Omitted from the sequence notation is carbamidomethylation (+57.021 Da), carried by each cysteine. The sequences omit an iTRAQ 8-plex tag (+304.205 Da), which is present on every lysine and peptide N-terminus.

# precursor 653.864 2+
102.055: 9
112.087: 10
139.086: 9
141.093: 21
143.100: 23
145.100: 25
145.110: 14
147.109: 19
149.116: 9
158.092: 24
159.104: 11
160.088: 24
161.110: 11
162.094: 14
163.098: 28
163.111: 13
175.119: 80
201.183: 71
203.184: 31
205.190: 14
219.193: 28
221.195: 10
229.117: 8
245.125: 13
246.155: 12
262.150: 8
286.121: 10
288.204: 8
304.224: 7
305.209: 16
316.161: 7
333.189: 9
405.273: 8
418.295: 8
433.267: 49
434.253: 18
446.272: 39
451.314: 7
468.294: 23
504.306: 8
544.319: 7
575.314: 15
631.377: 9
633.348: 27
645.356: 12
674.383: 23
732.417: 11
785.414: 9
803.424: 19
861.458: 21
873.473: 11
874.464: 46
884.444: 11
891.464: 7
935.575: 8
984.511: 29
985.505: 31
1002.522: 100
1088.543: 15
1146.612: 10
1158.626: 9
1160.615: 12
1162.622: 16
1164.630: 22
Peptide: QAEVELASR
Probability: 0.99
Close rivals: none
Modified residues: only the fixed ones | Theoretical neutral mass: 1305.7195 Da | Matched intensity: 38% | Bond coverage: 8 of 8 | From protein: Plectin (PLEC, Q15149) | Position in protein: 1649-1657 | Organism: Homo sapiens | Order not fixed by the main ion series: none
Ion assignments: y1 = 175.12, b1 = 433.27, y8 = 874.46, y4 = 446.27, b3 = 633.35, y1-17 = 158.09, y6 = 674.38, b5 = 861.46, y7 = 803.42, cleaved tag = 305.21, y5 = 575.31, y2-17 = 245.13, precursor-17^2 = 645.36, b4 = 732.42, imm R-17 = 112.09, y7-18 = 785.41, y3 = 333.19, imm E = 102.06, y2 = 262.15, b2 = 504.31, a1 = 405.27, y3-17 = 316.16

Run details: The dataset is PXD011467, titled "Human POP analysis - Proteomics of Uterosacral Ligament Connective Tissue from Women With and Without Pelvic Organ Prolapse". The origin of the sample is Homo sapiens. Sample conditions: material: uterosacral ligament connective tissue. Digest: trypsin. The instrument was Q Exactive.